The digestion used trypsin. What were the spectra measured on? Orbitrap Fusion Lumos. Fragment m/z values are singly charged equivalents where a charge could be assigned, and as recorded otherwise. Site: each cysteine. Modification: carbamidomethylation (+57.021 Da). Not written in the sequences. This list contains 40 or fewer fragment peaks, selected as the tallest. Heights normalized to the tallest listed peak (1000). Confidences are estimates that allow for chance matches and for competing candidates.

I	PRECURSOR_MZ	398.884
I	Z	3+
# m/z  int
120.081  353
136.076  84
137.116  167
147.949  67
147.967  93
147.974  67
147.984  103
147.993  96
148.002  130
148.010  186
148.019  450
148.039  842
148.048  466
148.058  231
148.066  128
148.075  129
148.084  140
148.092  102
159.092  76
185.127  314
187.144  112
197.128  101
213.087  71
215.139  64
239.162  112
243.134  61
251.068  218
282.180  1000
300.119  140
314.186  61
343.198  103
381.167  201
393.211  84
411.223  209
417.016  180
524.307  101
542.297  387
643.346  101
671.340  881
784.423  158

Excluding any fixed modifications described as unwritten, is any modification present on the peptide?
Yes (a heavy SILAC label on R2 and a heavy SILAC label on R9).

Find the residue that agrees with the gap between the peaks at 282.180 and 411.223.
Spacing 129.043 -> glutamate (E), residue mass 129.043.

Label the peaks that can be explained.
- y1, 185.127
- y2, 282.180
- y3, 411.223
- y4, 524.307
- b2, 314.186
- b4, 542.297
- b5, 671.340
- b6, 784.423
- a5, 643.346
- precursor-NH3³⁺, 393.211
- int(EL-CO), 215.139
- int(EL), 243.134
- immonium F, 120.081

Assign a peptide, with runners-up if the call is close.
{"FR(+10)IDELEPR(+10)": 0.99}

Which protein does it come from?
Neutral alpha-glucosidase AB (GANAB, Q14697), residues 101 to 109.

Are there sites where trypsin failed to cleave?
No, none.

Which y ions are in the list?
y1, y2, y3 and y4.

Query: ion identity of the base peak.
Ion: y2. m/z: 282.180. Corresponds to the last 2 residues (PR), charge 1+.